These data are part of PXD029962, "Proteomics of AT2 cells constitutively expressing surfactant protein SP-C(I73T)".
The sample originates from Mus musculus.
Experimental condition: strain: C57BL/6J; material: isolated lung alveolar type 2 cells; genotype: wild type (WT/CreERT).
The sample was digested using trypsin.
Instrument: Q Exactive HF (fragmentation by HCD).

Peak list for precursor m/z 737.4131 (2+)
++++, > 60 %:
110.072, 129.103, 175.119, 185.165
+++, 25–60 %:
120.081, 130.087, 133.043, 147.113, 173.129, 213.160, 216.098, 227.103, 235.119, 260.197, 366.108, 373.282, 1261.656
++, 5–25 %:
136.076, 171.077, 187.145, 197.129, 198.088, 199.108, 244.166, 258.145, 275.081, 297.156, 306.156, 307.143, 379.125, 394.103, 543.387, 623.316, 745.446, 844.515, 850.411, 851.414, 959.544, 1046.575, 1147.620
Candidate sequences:
#1 IVNTSDVSDGILLK, very strong
Modifications: none | Theoretical neutral mass: 1472.8086 Da | Precursor error: +2.0 ppm | Backbone bonds with an ion: 10 of 13 | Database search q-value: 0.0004 | Source protein: Intermembrane lipid transfer protein VPS13C (Vps13c, Q8BX70) | Residues: 1492-1505 | Species: Mus musculus | Precursor neutral mass: 1472.812 Da
Peak identities:
147.113	y1 +K
260.197	y2 +L
373.282	y3 +L
543.387	y5 +GI
745.446	y7 +SD
844.515	y8 +V
959.544	y9 +D
1046.575	y10 +S
1147.620	y11 +T
1261.656	y12 +N
213.160	b2 +IV
129.103	y1-18
130.087	y1-17
185.165	a2